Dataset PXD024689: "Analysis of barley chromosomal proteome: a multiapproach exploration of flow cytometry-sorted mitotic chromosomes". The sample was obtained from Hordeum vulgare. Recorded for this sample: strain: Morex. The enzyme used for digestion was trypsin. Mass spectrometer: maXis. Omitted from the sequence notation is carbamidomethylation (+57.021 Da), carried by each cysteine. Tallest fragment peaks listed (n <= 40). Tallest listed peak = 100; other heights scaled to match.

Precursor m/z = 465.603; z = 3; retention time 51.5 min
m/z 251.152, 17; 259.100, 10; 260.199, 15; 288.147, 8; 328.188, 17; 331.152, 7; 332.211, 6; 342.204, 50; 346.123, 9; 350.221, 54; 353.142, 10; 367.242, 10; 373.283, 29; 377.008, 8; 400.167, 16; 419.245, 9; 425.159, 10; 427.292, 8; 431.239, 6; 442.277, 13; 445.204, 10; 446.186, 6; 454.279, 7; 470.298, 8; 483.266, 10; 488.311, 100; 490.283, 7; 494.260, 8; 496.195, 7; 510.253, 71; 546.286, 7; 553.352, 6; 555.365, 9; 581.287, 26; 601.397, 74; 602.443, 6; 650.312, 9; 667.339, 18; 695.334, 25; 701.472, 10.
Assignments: y2+ +IK = 260.199, y3+ +L = 373.283, y4+ +D = 488.311, y5+ +L = 601.397, b2+ +LH = 251.152, b3+ +V = 350.221, b4+ +C = 510.253, b5+ +A = 581.287, b6+ +N = 695.334, y4-H2O+ = 470.298, b3-H2O+ = 332.211, a6+ = 667.339, int(VLD) = 328.188, int(LDL) = 342.204, int(CAN) = 346.123
Proposed peptides:
#1 LHVCANVLDLIK (99%)
Elemental formula: C62H107N17O17S
Monoisotopic mass: 1393.7752 Da
Matched intensity: 70%
Bonds covered: 9 of 11
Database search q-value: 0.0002
Protein's organism: Hordeum vulgare
Observed mass: 1393.787 Da
Residues whose order the peaks leave open: L1-H2, I11-K12